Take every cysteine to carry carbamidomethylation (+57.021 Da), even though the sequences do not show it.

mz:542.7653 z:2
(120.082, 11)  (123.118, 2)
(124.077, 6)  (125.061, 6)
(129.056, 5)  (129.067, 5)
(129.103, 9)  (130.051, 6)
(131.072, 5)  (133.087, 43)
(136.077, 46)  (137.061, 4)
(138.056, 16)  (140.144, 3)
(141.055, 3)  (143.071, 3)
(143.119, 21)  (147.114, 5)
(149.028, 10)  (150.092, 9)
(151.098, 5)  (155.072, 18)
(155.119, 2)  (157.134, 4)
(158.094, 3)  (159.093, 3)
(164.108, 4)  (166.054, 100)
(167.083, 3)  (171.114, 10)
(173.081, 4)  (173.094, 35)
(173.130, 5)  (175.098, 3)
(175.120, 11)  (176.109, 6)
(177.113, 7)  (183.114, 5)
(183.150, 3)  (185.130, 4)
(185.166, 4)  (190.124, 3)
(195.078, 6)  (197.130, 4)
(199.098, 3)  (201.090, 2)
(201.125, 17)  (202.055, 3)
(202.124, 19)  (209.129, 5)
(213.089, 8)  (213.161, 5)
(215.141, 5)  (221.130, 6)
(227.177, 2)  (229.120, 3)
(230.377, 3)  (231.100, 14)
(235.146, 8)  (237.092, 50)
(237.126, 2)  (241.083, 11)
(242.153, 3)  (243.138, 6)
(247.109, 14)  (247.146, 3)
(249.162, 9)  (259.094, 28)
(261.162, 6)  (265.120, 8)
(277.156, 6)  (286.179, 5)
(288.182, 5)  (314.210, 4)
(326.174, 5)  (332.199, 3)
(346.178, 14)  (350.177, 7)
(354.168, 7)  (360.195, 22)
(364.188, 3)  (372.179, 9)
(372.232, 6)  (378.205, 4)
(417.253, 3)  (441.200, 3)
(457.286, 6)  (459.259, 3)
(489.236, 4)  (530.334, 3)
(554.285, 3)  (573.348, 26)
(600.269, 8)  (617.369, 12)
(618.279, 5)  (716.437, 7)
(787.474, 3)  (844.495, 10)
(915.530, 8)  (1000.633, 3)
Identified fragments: y1 +M(+15.99) = 166.054; y2 +A = 237.092; y3 +L = 350.177; b2 +EE = 259.094; b3 +L = 372.179; y2-CH4SO = 173.094; y3-CH4SO = 286.179; b2-H2O = 241.083; b3-H2O = 354.168; b5-H2O = 618.279; a2 = 231.100; internal TVL = 314.210; internal YTV-H2O = 346.178; internal LYT-H2O = 360.195; internal YTV = 364.188; internal LYT = 378.205; immonium Y = 136.077
Candidate peptides:
* EELYTVLAM(+15.99), 0.98
Elemental formula: C48H77N9O17S
Monoisotopic mass: 1083.5158 Da
From protein: Synergin gamma (SYNRG, Q9UMZ2)
Position in protein: 353-361
Measured neutral mass: 1083.516 Da
Order not fixed by the main ion series: Y4-V6

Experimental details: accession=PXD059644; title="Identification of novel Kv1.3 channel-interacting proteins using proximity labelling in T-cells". Taxon: Homo sapiens. Sample conditions: strain: Jurkat clone E6-1; material: cells; medium: RPMI-1640 with 10% FBS. The protein sample was treated with trypsin for digestion. Measurements were performed with Q Exactive as the instrument. The software merged each recognised isotope cluster into one peak at charge 1.